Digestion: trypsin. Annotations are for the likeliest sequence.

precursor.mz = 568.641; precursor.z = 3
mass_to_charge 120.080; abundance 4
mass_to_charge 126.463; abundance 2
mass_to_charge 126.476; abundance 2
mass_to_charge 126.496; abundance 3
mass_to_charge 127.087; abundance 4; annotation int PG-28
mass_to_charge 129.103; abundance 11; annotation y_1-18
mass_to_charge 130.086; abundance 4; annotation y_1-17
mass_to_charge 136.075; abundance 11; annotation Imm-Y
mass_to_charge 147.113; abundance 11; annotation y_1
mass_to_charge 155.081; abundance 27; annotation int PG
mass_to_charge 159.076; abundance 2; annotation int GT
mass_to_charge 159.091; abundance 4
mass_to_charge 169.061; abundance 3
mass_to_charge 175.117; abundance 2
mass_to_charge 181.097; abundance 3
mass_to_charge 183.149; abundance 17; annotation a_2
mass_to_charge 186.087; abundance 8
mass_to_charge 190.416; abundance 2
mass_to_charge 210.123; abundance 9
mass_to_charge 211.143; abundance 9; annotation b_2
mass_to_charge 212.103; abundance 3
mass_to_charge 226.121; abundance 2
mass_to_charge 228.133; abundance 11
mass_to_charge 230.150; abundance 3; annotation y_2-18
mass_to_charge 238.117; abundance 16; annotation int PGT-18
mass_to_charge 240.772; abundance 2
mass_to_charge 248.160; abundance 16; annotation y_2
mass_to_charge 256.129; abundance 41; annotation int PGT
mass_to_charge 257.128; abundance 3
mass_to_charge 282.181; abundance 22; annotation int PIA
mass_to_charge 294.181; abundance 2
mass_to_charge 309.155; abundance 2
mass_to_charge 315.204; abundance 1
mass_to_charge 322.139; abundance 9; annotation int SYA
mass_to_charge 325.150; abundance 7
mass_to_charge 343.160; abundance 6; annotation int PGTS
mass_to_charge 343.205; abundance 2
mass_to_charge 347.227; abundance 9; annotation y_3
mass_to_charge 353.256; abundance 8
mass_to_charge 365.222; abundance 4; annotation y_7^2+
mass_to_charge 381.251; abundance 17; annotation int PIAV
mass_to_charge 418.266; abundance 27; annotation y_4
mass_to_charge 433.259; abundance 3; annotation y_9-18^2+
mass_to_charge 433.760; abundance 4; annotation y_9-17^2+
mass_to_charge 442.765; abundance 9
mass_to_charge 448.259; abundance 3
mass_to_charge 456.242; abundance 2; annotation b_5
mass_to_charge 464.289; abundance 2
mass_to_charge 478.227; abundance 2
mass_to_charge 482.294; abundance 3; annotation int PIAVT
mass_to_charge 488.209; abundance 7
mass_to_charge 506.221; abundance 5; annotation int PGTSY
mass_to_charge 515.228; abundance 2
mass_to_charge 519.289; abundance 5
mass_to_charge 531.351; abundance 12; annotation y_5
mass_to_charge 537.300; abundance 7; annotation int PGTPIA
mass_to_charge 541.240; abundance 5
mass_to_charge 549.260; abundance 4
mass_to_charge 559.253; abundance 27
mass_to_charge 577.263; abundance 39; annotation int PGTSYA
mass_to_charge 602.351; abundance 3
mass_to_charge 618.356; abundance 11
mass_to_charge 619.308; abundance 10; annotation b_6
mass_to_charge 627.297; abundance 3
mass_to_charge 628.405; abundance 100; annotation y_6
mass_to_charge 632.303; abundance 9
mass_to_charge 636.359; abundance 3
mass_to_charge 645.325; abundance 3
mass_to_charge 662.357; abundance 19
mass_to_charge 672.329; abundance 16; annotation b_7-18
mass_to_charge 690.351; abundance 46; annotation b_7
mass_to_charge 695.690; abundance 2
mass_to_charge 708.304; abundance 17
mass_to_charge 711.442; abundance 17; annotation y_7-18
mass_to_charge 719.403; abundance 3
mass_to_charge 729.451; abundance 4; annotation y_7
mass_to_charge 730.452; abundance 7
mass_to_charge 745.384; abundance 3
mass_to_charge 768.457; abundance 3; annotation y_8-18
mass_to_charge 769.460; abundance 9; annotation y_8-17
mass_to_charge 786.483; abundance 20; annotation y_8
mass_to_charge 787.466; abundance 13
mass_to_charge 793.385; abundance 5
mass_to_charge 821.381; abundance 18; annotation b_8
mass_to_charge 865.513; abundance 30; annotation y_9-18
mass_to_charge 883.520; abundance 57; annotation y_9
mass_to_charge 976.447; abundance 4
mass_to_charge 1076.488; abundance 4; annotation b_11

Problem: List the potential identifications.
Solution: IPGTSYAMPGTPIAVTK [99%]

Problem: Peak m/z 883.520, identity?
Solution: m/z: 883.520 | Ion: y_9 | Description: the last 9 residues (PGTPIAVTK), charge 1+

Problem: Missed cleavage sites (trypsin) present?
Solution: Missed cleavages: none.

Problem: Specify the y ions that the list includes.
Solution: y1, y2, y3, y4, y5, y6, y7, y8 and y9.

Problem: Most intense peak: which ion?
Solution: The m/z 628.405 peak is y_6, meaning the last 6 residues (PIAVTK), charge 1+.